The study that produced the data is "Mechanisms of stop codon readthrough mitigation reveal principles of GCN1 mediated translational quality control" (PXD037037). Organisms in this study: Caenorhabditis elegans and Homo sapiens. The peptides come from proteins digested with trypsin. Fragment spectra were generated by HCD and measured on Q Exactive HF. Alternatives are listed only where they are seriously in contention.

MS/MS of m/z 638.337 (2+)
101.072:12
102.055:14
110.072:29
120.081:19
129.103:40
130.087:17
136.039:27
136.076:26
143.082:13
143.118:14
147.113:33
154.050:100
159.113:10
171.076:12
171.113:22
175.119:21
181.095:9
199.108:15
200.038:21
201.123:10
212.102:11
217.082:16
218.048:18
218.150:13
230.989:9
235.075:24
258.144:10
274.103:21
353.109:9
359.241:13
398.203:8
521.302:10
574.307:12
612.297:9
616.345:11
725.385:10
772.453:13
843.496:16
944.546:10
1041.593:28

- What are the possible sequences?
  SM[+15.9949]PTAGAVDLVAK (0.99)

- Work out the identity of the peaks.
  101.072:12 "?"
102.055:14 "?"
110.072:29 "?"
120.081:19 "?"
129.103:40 "y1-H2O"
130.087:17 "y1-NH3"
136.039:27 "?"
136.076:26 "?"
143.082:13 "?"
143.118:14 "?"
147.113:33 "y1"
154.050:100 "?"
159.113:10 "?"
171.076:12 "b2-CH4SO"
171.113:22 "?"
175.119:21 "?"
181.095:9 "?"
199.108:15 "?"
200.038:21 "?"
201.123:10 "y2-NH3"
212.102:11 "?"
217.082:16 "?"
218.048:18 "?"
218.150:13 "y2"
230.989:9 "?"
235.075:24 "b2"
258.144:10 "?"
274.103:21 "?"
353.109:9 "?"
359.241:13 "?"
398.203:8 "internal PTAGA"
521.302:10 "y11 2+"
574.307:12 "?"
612.297:9 "?"
616.345:11 "?"
725.385:10 "?"
772.453:13 "y8"
843.496:16 "y9"
944.546:10 "y10"
1041.593:28 "y11"

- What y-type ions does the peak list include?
  y1, y2, y8, y9, y10 and y11.

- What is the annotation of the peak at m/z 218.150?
  m/z 218.150, ion y2, the last 2 residues (AK), charge 1+.

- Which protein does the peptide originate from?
  phosphoglucomutase (alpha-D-glucose-1,6-bisphosphate-dependent) (pgm-1, Q21742, Caenorhabditis elegans), residues 340 to 352.

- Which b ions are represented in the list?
  b2.